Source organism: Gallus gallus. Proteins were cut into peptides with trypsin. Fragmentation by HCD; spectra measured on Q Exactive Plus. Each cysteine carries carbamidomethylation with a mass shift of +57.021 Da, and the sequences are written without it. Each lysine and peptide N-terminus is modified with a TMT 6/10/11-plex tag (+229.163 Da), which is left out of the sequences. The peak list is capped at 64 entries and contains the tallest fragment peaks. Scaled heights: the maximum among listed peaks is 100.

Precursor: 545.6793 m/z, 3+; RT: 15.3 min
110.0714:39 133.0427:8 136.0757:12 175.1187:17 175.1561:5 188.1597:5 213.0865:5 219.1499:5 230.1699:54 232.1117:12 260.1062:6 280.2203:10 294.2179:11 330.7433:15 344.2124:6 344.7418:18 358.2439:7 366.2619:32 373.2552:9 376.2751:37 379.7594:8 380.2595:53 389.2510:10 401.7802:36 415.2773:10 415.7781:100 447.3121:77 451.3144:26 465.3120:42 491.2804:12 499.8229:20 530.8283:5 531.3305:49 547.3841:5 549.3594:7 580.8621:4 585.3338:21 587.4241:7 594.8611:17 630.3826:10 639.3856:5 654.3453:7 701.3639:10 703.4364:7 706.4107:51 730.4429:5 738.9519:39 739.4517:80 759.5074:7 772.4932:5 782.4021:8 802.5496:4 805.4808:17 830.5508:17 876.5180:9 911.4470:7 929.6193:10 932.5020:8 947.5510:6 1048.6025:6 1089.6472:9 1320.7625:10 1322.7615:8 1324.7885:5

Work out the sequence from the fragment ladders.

Charge 3+ and m/z 545.6793 put the neutral mass of the precursor at 1634.016 Da.

The y ions, taken from the C-terminus, build up from water plus a proton (19.018):
y1 376.2751: +357.2573 = K(+229.16)
y2 447.3121: +71.0370 = A
y4 706.4107: +259.0986 = a gap that may be C(+57.02) + V, or M + Q (this step gives no order)
y5 805.4808: +99.0701 = V
y6 876.5180: +71.0372 = A
y7 947.5510: +71.0330 = A
y8 1048.6025: +101.0515 = T
What remains between the final y ion and the whole peptide (MH+)? 586.42 = K(+229.16) with the terminal +229.16

b-ion ladder, read starting at the N-terminus, from a single proton (1.007):
b1 587.4241: +586.4168 = K(+229.16) with the terminal +229.16
b3 759.5074: +172.0833 = a gap that may be A + T (this step gives no order)
b4 830.5508: +71.0434 = A
b5 929.6193: +99.0685 = V
b6 1089.6472: +160.0279 = C(+57.02)
Delta mass, final b ion to full peptide (MH+ minus water): 527.37 = an unresolved gap

Across the two ladders, b 1089.6472 to the complement of y 447.3121: 99.07 = V

For the matched peptide, KTAAVCVAK, the calculated mass is 1634.016 Da.

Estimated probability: 0.99
Annotated peaks: immonium C(cam) at 133.04, intact tag at 230.17, int. VC-28 at 232.11, int. VC at 260.11, b1^2 at 294.22, b2^2 at 344.74, y1 at 376.28, b3^2 at 380.26, b4^2 at 415.78, y2 at 447.31, b5^2 at 465.31, b1 at 587.42, b7^2 at 594.86, b8^2 at 630.38, y4 at 706.41, b3 at 759.51, a4 at 802.55, y5 at 805.48, b4 at 830.55, y6 at 876.52, b5 at 929.62, y7 at 947.55, y8 at 1048.60, b6 at 1089.65